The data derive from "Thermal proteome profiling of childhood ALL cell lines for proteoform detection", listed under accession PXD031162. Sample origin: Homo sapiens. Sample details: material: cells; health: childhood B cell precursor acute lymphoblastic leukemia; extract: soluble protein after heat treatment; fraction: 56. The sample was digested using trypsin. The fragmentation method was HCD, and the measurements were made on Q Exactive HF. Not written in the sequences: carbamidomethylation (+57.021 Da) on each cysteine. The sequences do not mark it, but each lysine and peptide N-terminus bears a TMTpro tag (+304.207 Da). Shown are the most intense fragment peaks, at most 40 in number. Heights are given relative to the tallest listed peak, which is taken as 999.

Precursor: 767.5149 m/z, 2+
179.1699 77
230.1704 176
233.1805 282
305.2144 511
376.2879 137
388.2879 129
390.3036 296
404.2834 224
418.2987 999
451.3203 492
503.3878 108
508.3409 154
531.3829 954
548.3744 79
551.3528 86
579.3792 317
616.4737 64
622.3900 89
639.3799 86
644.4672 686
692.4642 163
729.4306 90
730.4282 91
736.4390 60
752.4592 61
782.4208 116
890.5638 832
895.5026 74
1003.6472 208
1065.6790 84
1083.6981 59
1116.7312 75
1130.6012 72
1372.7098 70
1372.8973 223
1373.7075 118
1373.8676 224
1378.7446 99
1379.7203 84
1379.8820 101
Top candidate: LILPTIQK
Probability correct: 99%
Mods: only the fixed ones | Backbone bonds with an ion: 6 of 7 | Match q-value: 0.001 | Neutral mass: 1533.015 Da | Cleavage: one end was not made by the enzyme
Fragment assignments:
305.2144: whole tag
390.3036: a1+
418.2987: b1+
451.3203: y1+
503.3878: a2+
531.3829: b2+
579.3792: y2+
616.4737: a3+
644.4672: b3+
692.4642: y3+
890.5638: y5+
1003.6472: y6+
1116.7312: y7+